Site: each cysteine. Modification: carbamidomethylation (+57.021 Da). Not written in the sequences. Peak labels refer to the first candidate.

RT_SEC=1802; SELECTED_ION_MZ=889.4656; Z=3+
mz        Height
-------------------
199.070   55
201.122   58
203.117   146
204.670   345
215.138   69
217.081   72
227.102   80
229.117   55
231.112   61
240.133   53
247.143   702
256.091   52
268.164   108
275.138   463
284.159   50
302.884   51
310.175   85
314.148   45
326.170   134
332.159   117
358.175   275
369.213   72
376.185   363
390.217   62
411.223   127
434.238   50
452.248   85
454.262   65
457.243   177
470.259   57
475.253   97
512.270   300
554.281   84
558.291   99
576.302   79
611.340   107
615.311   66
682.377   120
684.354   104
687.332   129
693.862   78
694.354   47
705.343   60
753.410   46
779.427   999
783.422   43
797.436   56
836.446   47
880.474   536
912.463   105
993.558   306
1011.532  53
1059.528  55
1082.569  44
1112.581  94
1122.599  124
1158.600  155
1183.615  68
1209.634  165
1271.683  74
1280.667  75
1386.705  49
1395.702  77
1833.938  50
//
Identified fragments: 779.427 = y7; 247.143 = a2; 880.474 = y8; 275.138 = b2; 376.185 = b3; 993.558 = y9; 512.270 = y4; 358.175 = b3-H2O; 457.243 = b4-H2O; 1209.634 = y11; 1158.600 = b10; 326.170 = PEV internal; 687.332 = b6-H2O; 411.223 = y3; 1122.599 = y10; 682.377 = y6; 268.164 = PAV internal; 611.340 = y5; 558.291 = b5-H2O; 475.253 = b4; 310.175 = y2; 554.281 = PEVID internal; 227.102 = PE internal; 576.302 = b5; 693.862 = b12++; 1395.702 = y13; 1280.667 = y12; 1271.683 = b11; 217.081 = SE internal; 369.213 = TPAV internal; 215.138 = LT internal; 454.262 = KPEV internal; 390.217 = y7++; 705.343 = b6; 201.122 = TV internal; 470.259 = PAVTT internal; 229.117 = EV internal; 1059.528 = b9; 199.070 = SE-H2O internal; 1833.938 = y17; 1386.705 = b12
Putative IDs:
#1 [Delta:H(2)C(2)]-TFTVTEKPEVIDASELTPAVTTYK | probable
PTMs: an acetaldehyde adduct on the N-terminus; Share of listed intensity explained: 79%; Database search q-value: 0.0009; Protein: Immunoglobulin G-binding protein G (spg, P06654); Protein positions: 277-300; Protein's organism: Streptococcus sp.

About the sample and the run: The sample was prepared from Mus musculus. The peptides result from digestion with trypsin. Acquisition details: instrument Q Exactive, fragmentation HCD.